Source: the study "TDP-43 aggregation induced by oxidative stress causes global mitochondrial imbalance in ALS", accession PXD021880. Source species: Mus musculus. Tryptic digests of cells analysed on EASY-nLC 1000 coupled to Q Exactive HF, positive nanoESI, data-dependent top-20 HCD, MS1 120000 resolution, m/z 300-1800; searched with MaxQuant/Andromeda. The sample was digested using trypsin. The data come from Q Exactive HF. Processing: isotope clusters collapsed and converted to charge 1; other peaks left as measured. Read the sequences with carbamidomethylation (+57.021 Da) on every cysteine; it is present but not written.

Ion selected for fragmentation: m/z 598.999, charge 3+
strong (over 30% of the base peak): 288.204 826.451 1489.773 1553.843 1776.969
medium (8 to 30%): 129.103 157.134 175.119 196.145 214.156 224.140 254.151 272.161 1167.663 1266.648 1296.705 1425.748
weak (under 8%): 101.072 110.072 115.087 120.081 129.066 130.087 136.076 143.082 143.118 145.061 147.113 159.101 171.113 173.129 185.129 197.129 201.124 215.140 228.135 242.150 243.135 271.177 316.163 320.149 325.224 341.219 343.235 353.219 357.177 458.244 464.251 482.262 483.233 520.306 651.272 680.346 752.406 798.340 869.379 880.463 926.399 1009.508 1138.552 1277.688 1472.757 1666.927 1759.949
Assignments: 101.072 = a1, 143.118 = internal-GL-CO, 171.113 = internal-GL, 175.119 = y1, 214.156 = a2, 224.140 = b2-H2O, 242.150 = b2, 271.177 = y2-NH3, 288.204 = y2, 353.219 = b3-NH3, 482.262 = b4-NH3, 483.233 = internal-RNPD, 520.306 = y9^2+, 1167.663 = y10, 1277.688 = b11-H2O, 1296.705 = y11, 1425.748 = y12, 1489.773 = b13-H2O, 1553.843 = y13, 1666.927 = y14
Sequence: QLKEEQGLVRNPDLR
Reliability: very high
PTMs: none | Monoisotopic mass: 1793.9748 Da | Bond coverage: 8 of 14 | Protein match: rRNA-processing protein UTP23 homolog (Utp23, Q9CX11) | Location: 177-191 | Taxon: Mus musculus | Observed mass: 1793.975 Da